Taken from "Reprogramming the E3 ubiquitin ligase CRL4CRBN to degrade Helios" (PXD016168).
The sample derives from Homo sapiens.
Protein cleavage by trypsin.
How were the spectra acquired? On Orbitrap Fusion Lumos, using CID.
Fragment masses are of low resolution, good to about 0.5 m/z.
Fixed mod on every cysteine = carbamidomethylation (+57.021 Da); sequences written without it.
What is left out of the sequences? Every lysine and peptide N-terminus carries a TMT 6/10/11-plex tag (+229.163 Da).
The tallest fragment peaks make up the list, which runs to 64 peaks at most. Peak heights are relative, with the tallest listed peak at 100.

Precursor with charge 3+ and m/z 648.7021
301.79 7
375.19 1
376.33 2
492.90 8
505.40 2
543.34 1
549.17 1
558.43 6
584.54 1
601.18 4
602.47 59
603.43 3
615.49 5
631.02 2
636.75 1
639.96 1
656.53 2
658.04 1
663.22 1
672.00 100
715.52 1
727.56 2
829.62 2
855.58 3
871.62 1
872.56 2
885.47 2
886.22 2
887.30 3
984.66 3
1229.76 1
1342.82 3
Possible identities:
- ALEIAQEMNIPEK 99%
Monoisotopic mass: 1943.0803 Da
Precursor mass error: +2.1 ppm
Bonds covered: 9 of 12
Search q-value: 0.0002
Observed mass: 1943.084 Da
Residues whose order the peaks leave open: A1-I4
Fragment ions: {"y3²⁺": 301.79, "y1": 376.33, "b7²⁺": 492.90, "y2": 505.40, "b8²⁺": 558.43, "y3": 602.47, "y3 isotope": 603.43, "b9²⁺": 615.49, "b4": 656.53, "b10²⁺": 672.00, "y4": 715.52, "b5": 727.56, "y5": 829.62, "b6": 855.58, "b7": 984.66, "b9": 1229.76, "b10": 1342.82}